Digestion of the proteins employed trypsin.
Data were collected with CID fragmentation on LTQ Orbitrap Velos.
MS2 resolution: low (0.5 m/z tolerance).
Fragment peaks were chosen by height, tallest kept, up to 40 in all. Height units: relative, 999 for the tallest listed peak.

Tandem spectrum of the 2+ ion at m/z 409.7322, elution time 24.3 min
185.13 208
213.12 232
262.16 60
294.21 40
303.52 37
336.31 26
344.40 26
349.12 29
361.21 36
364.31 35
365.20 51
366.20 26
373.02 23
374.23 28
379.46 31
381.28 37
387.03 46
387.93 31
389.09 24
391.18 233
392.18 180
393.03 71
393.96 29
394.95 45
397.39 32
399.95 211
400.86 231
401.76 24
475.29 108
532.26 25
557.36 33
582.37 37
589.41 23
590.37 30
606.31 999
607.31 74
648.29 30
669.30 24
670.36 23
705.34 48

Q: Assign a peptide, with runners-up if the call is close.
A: IVMNVSR
Estimated confidence: high

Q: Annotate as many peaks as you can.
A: 606.31 is y5 | 213.12 is b2 | 400.86 is precursor-18^2 | 185.13 is a2 | 475.29 is y4 | 607.31 is y5 iso1 | 262.16 is y2 | 705.34 is y6 | 361.21 is y3 | 557.36 is b5